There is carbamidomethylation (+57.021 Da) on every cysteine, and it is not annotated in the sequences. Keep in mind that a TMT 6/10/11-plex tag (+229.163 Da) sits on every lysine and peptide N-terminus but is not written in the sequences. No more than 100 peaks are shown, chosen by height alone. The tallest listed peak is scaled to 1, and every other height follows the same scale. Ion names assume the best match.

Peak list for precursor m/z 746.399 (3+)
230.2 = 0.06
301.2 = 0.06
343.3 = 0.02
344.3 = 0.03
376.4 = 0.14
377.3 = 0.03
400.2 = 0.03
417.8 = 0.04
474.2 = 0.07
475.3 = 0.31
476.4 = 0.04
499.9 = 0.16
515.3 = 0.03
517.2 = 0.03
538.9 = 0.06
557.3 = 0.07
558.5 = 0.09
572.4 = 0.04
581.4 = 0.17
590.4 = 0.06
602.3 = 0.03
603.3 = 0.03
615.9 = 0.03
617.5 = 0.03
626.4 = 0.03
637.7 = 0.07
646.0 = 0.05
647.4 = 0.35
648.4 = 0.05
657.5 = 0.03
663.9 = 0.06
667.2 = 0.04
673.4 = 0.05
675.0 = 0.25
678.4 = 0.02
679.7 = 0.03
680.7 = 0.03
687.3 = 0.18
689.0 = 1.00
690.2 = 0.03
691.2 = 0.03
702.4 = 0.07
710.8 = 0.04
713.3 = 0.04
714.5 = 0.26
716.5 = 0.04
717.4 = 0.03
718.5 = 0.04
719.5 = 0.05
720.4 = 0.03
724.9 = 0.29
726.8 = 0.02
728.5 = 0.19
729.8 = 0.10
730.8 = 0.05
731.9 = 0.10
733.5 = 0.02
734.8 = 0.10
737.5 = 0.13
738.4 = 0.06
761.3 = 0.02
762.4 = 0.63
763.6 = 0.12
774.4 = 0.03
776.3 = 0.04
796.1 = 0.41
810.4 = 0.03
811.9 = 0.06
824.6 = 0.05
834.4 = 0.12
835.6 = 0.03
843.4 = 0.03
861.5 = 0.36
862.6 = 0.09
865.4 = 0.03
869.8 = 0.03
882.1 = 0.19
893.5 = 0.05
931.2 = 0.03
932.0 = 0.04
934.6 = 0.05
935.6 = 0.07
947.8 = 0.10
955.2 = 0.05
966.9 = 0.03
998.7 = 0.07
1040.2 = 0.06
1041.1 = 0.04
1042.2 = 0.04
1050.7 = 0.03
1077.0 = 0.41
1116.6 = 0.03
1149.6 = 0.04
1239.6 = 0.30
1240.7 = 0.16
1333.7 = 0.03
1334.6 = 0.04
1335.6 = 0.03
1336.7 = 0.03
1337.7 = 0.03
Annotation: 689.0 b9^2 | 762.4 y5 | 796.1 b11^2 | 861.5 y6 | 647.4 y4 | 475.3 y2 | 1239.6 b8 | 882.1 b13^2 | 687.3 b4 | 581.4 y8^2 | 499.9 y7^2 | 1240.7 b8 M+1 | 376.4 y1 | 834.4 b5 | 763.6 y5 M+1 | 729.8 b10-H2O^2 or b10-NH3^2 | 862.6 y6 M+1 | 558.5 b3 | 998.7 y7 | 702.4 y10^2 | 590.4 y3 | 955.2 y14^2 | 648.4 y4 M+1 | 646.0 y9^2 | 476.4 y2 M+1 | 835.6 b5 M+1 | 843.4 y6-H2O | 377.3 y1 M+1
Candidates, best first:
#1 VTQEFLEYHVN[Deamidated]GDVK [firm, 99%]
Modified residues: deamidation on N11; Formula: C96[13C]8H159N21[15N]2O31; Theoretical neutral mass: 2236.1781 Da; Share of listed intensity explained: 55%; Cleavages seen: 13 of 14; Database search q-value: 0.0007; From protein: Epididymis-specific alpha-mannosidase (MAN2B2, Q9Y2E5); Taxon: Homo sapiens; Precursor neutral mass: 2236.175 Da; Stretches of unproven order: T2-Q3

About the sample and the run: Organism(s): Homo sapiens. Peptides were generated by digestion with trypsin. MS/MS on Orbitrap Fusion Lumos, fragmentation by CID. Fragments were measured at unit resolution, so match them within 0.5 m/z.